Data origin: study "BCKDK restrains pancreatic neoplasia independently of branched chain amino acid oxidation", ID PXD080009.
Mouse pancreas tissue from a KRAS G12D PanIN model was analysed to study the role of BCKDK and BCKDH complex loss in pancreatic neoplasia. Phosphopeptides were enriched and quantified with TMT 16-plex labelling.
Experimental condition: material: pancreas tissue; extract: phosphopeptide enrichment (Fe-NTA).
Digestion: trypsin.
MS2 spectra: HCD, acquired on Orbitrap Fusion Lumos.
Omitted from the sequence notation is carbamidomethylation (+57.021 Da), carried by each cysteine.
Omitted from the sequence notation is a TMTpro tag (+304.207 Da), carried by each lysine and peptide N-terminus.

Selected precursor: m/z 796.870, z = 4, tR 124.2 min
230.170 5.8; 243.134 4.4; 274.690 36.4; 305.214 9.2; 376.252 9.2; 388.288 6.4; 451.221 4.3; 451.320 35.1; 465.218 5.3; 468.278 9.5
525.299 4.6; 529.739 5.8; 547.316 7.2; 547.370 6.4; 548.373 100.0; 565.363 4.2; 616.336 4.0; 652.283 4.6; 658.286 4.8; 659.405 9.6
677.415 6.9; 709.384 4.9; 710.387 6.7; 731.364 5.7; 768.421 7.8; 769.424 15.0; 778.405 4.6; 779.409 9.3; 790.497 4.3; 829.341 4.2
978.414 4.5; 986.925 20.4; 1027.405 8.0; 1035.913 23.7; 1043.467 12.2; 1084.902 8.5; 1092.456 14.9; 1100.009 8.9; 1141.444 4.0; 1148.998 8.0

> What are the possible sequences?
  AGNS[Phospho]DS[Phospho]EEDDANERVDLILEPK [secure, 99%]

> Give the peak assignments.
243.134 -> int. LE | 274.690 -> y2 2+ | 305.214 -> whole tag | 376.252 -> b1 | 451.320 -> y1 | 547.316 -> b3 | 548.373 -> y2 | 616.336 -> b4-H3PO4 | 659.405 -> y3-H2O | 677.415 -> y3 | 731.364 -> b5-H3PO4 | 790.497 -> y4 | 829.341 -> b5 | 1035.913 -> b16-H3PO4 2+ | 1084.902 -> b16 2+ | 1092.456 -> b17-H3PO4 2+ | 1141.444 -> b17 2+ | 1148.998 -> b18-H3PO4 2+

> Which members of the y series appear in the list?
y1, y2, y3 and y4.

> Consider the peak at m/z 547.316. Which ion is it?
m/z 547.316 is identified as b3, representing the first 3 residues (AGN), charge 1+.

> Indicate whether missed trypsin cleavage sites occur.
The number of missed sites is 1: after R14.